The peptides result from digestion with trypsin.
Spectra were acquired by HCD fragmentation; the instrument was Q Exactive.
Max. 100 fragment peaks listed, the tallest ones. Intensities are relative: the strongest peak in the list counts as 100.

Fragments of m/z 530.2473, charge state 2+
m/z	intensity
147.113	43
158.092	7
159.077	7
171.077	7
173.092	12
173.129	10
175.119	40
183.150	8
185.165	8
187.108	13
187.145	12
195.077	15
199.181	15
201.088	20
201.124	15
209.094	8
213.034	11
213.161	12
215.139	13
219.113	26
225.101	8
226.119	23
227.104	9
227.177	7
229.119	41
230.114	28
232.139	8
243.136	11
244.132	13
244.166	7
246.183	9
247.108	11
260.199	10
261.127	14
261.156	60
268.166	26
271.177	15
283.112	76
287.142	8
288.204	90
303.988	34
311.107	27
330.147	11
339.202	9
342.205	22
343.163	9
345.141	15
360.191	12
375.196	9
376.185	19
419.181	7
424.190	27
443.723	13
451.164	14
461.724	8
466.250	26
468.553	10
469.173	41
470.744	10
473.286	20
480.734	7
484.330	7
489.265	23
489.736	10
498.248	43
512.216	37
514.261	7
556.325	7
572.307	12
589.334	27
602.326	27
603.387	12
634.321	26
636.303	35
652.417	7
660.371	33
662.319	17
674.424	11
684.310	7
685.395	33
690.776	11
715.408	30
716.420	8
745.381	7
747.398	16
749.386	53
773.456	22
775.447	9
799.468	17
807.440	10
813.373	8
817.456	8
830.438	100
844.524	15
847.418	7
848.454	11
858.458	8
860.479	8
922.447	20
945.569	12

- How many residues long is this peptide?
  Length: 8 residues.

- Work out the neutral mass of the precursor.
  Neutral mass = 2 × (m/z − 1.00728) = 1058.480 Da.

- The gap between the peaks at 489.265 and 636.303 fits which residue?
  The gap is 147.038, which matches methionine (M) with oxidation, residue mass 147.035.

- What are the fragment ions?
  147.113 is y1+, 261.156 is y2+, 376.185 is y3+, 489.265 is y4+, 636.303 is y5+, 749.386 is y6+, 375.196 is y6++, 311.107 is b2+, 424.190 is b3+, 684.310 is b5+, 244.132 is y2-NH3+, 572.307 is y5-CH4SO+, 848.454 is y7-CH4SO+, 247.108 is b2-CH4SO+, 360.191 is b3-CH4SO+, 283.112 is a2+, 498.248 is p-CH4SO++, 343.163 is int LDN

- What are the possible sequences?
  M(ox)YLM(ox)LDNK
Conf.: 99%
Probable second peptide in the scan: TQDLENALR [z=2] - 175.119 is y1+, 230.114 is b2+, 288.204 is y2+, 345.141 is b3+, 473.286 is y4+, 602.326 is y5+, 715.408 is y6+, 830.438 is y7+